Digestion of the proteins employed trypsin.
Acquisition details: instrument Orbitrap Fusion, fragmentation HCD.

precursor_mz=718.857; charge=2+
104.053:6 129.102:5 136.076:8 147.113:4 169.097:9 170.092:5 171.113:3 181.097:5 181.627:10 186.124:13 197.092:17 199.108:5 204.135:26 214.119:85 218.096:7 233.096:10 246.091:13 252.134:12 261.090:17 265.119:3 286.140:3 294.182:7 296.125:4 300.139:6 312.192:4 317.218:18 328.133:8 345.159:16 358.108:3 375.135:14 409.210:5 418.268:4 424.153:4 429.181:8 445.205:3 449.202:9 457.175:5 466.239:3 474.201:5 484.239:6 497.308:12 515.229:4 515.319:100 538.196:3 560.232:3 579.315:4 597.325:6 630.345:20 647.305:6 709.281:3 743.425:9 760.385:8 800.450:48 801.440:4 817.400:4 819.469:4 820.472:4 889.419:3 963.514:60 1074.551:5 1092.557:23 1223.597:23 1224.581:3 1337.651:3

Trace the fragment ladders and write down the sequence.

The 2+ precursor ion, m/z 718.857, has neutral mass 1435.699 Da.

For the y series, read from the C-terminus and start from water plus a proton (19.018):
y1 147.113: +128.095 = K
y2 204.135: +57.022 = G
y3 317.218: +113.083 = L/I
y4 418.268: +101.050 = T
y5 515.319: +97.051 = P
y6 630.345: +115.026 = D
y7 743.425: +113.080 = L/I
y8 800.450: +57.025 = G
y9 963.514: +163.064 = Y
y10 1092.557: +129.043 = E
y11 1223.597: +131.040 = M
y12 1337.651: +114.054 = N
MH+ minus the last y ion: 99.06 = V

The b ions, taken from the N-terminus, build up from a proton (1.007):
b2 214.119: +213.112 = a gap, perhaps G + R, or N + V
b3 345.159: +131.040 = M
b4 474.201: +129.042 = E

For the matched peptide, VNMEYGLDPTIGK, the calculated mass is 1435.702 Da. Caveat: nothing in these steps tells L from I.

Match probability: 0.99
Interpreted peaks:
m/z 147.11: y1 +K
m/z 204.14: y2 +G
m/z 317.22: y3 +I
m/z 418.27: y4 +T
m/z 515.32: y5 +P
m/z 630.35: y6 +D
m/z 743.43: y7 +L
m/z 800.45: y8 +G
m/z 963.51: y9 +Y
m/z 1092.56: y10 +E
m/z 1223.60: y11 +M
m/z 1337.65: y12 +N
m/z 214.12: b2 +VN
m/z 345.16: b3 +M
m/z 474.20: b4 +E
m/z 129.10: y1-18
m/z 497.31: y5-18
m/z 1074.55: y10-18
m/z 197.09: b2-17
m/z 328.13: b3-17
m/z 457.18: b4-17
m/z 186.12: a2
m/z 171.11: int. GL
m/z 181.10: int. PT-18
m/z 199.11: int. PT
m/z 218.10: int. NM-28
m/z 233.10: int. ME-28
m/z 246.09: int. NM
m/z 261.09: int. ME
m/z 286.14: int. GLD
m/z 294.18: int. PTI-18
m/z 312.19: int. PTI
m/z 375.14: int. NME
m/z 424.15: int. MEY
m/z 449.20: int. YGLD
m/z 538.20: int. NMEY
m/z 104.05: M immonium
m/z 136.08: Y immonium